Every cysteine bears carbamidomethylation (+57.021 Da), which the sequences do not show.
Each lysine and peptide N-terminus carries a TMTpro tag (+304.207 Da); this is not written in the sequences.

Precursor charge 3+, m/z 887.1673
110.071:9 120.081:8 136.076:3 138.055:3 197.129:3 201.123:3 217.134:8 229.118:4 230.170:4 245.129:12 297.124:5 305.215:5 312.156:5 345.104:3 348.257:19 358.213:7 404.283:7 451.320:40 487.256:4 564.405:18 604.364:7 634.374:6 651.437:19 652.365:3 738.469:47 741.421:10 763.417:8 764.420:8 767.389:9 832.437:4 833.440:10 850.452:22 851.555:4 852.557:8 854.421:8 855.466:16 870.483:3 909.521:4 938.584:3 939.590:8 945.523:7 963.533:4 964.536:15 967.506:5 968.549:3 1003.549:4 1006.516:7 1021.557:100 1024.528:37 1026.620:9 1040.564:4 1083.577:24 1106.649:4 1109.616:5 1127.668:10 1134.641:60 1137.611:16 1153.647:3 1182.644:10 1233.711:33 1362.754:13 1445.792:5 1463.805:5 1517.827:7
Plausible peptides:
* VTEESLGLVETATSSISSLK (secure)
Modifications: only the fixed ones
Chemical formula: C103[13C]14H201N23[15N]4O41
Theoretical neutral mass: 2658.4824 Da
Intensity explained: 25%
Cleavages seen: 11 of 19
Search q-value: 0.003
Protein match: KN motif and ankyrin repeat domains 4 (Kank4, D4A6X3)
Position in protein: 340-359
Protein's organism: Rattus norvegicus
Order not fixed by the main ion series: T2-E3, G7-S14
Fragment annotation: 738.469 [y(4)]; 451.320 [y(1)]; 850.452 [b(5)]; 651.437 [y(3)]; 564.405 [y(2)]; 763.417 [b(4)]; 945.523 [b(6)-H2O]; 404.283 [b(1)]; 634.374 [b(3)]; 305.215 [tag ion]; 963.533 [b(6)]; 851.555 [y(5)]; 832.437 [b(5)-H2O]; 938.584 [y(6)]

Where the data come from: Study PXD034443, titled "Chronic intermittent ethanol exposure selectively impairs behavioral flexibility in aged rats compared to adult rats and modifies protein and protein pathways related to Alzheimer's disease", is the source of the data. The sample comes from Rattus norvegicus. The sample: material: hippocampus; time: aged (70 weeks old at start); tmt mix: ethanol gavage and water gavage rats; fraction: 6. Digest: trypsin. The spectra were recorded on Q Exactive HF.